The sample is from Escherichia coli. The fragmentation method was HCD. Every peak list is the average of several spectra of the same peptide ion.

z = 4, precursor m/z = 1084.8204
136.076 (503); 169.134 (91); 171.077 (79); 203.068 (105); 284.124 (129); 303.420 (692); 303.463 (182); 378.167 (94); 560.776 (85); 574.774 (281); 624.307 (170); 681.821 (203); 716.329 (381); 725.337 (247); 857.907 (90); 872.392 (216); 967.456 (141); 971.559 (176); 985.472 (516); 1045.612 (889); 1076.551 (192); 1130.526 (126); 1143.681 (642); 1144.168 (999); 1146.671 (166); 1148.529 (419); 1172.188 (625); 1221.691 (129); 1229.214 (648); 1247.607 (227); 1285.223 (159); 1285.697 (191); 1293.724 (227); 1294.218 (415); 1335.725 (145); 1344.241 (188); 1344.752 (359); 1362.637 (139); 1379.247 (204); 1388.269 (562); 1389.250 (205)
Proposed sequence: ETGAHYGGVLYVDSLSTENGPVPTYIDLLKVTTSTLVQGIK (prob. 0.90)
Theoretical neutral mass: 4335.2526 Da
Explained intensity: 77%
Cleavages seen: 13 of 40
Order taken from the database: E1-V9, L15-S16, P21-V22, P23-K30, V31-K41
Assigned peaks: 136.076 -> imm Y, 203.068 -> int. DS, 378.167 -> int. YVD, 574.774 -> b_11 2+, 624.307 -> b_12 2+, 681.821 -> b_13 2+, 716.329 -> b_14-H2O 2+, 725.337 -> b_14 2+, 872.392 -> b_9, 967.456 -> b_10-H2O, 985.472 -> b_10, 1045.612 -> y_19 2+, 1130.526 -> b_11-H2O, 1143.681 -> y_21 2+, 1144.168 -> y_21 2+ isotope, 1146.671 -> y_11, 1148.529 -> b_11, 1172.188 -> y_22 2+, 1229.214 -> y_23 2+, 1247.607 -> b_12, 1285.223 -> y_24-NH3 2+, 1293.724 -> y_24 2+, 1294.218 -> y_24 2+ isotope, 1335.725 -> y_25-NH3 2+, 1344.241 -> y_25 2+, 1344.752 -> y_25 2+ isotope, 1362.637 -> b_13, 1379.247 -> y_26-NH3 2+